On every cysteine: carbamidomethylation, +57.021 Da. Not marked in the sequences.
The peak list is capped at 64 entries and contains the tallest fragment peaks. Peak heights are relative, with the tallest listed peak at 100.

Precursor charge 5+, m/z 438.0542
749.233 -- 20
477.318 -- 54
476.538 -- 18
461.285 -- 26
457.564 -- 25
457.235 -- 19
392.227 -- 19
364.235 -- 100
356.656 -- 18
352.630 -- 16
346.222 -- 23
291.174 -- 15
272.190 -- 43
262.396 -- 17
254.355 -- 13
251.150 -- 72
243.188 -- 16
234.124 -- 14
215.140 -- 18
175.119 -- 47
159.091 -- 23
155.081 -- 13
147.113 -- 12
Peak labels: 175.119 -> y1; 272.190 -> y4^2; 251.150 -> b2; 364.235 -> b3; 477.318 -> b4; 346.222 -> b3-H2O; 461.285 -> int HLIP
Top candidate: IHLIPLLQAEEDRDLVRR
Reliability: 90%
Elemental formula: C96H164N30O28 | Mass error: +0.7 ppm | Cleavages seen: 5 of 17 | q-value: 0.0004 | Protein: NADH dehydrogenase [ubiquinone] 1 alpha subcomplex subunit 13 (MMYC01_204471, A0A175W995) | Protein's organism: Madurella mycetomatis | Neutral mass: 2185.235 Da | Residues the ladder does not order: I1-H2, P5-D14, L15-R17

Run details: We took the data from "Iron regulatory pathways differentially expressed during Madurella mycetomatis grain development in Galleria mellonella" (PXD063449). This sample is of Madurella mycetomatis origin. Experimental condition: strain: MM55; material: mycelia; treatment: iron limitation; time: 7 days; medium: iron-deplete yeast nitrogen base with glucose and glutamine, pH 6.5; extract: SDS lysate, FASP tryptic digest. Cleavage enzyme: trypsin. Mass spectrometer: Q Exactive. Fragmentation method: HCD.